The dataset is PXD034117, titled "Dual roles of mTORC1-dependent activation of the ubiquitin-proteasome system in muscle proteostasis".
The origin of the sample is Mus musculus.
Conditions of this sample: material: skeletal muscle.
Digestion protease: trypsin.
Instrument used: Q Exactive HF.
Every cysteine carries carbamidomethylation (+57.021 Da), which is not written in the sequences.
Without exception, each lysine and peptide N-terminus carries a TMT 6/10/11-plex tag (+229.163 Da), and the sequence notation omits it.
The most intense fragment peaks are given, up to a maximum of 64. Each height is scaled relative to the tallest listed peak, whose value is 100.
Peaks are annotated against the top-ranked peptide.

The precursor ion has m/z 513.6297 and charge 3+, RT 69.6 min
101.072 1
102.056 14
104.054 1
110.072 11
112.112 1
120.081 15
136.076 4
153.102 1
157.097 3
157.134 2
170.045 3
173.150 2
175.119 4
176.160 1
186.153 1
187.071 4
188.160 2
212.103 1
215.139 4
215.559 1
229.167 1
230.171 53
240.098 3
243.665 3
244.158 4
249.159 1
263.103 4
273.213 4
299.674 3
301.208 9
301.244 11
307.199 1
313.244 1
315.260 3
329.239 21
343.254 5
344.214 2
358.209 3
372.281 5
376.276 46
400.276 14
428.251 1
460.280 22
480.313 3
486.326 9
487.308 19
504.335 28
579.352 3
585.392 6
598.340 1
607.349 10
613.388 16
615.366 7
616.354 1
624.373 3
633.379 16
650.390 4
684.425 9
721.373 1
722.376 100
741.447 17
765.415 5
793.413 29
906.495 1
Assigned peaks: immonium Q (101.072), immonium E (102.056), immonium M (104.054), immonium F (120.081), internal DA (187.071), whole tag (230.171), y2-NH3++ (244.158), internal FD (263.103), a1 (301.244), b1 (329.239), y1 (376.276), b2 (460.280), y2-H2O (486.326), y2-NH3 (487.308), y2 (504.335), a3 (579.352), b3 (607.349), y3-H2O (615.366), y3-NH3 (616.354), y3 (633.379), b4 (722.376), a5 (765.415), b5 (793.413), b6 (906.495)
Proposed peptide: VMFDALEQK
How sure: 99%
Modifications: only the fixed ones | Calculated monoisotopic mass: 1537.8580 Da | Bond coverage: 8 of 8 | Protein: Ubiquitin carboxyl-terminal hydrolase 47 (Usp47, Q8BY87) | Taxon: Mus musculus | Neutral mass: 1537.867 Da | Stretches of unproven order: none